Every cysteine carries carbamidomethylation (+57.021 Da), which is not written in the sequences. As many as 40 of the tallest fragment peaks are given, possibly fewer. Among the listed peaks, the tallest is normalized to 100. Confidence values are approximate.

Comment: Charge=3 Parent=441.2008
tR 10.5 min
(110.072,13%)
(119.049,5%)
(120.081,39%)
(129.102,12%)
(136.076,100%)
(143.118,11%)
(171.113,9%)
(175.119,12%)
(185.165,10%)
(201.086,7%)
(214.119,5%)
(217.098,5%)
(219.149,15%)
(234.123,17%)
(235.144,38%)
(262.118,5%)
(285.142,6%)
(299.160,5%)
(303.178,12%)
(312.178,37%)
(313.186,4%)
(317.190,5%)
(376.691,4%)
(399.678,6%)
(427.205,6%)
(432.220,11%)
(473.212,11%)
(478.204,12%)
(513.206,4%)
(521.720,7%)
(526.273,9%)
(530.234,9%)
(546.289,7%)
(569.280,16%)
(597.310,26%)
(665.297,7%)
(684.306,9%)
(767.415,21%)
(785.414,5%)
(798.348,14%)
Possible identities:
* YVNFNDHEAGR - 0.99
Elemental formula: C57H80N18O19 | Backbone bonds with an ion: 8 of 10 | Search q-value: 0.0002 | Protein: Polyadenylate-binding protein, cytoplasmic and nuclear (PAB1, P04147) | Protein's organism: Saccharomyces cerevisiae | Measured neutral mass: 1320.581 Da | Residues whose order the peaks leave open: Y1-V2, A9-G10
Matched peaks: [(110.072, "immonium H"), (120.081, "immonium F"), (136.076, "immonium Y"), (175.119, "y1"), (201.086, "int(EA)"), (214.119, "int(VN)"), (234.123, "int(NF-CO)"), (235.144, "a2"), (262.118, "int(NF)"), (285.142, "y5^2"), (303.178, "y3"), (399.678, "y7^2"), (432.220, "y4"), (473.212, "y8^2"), (521.720, "y9-NH3^2"), (530.234, "y9^2"), (569.280, "y5"), (684.306, "y6"), (798.348, "y7")]

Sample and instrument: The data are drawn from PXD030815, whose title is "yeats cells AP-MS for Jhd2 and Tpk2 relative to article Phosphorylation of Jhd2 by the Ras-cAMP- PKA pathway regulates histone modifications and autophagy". The analysed material came from Saccharomyces cerevisiae. Experimental condition: material: affinity-purified protein complexes from cell lysate; medium: YPD rich medium; time: grown to OD600 1.0; extract: anti-FLAG or IgG bead affinity purification, on-bead trypsin digest. Digest: trypsin. The fragmentation method was HCD, and the measurements were made on Q Exactive HF.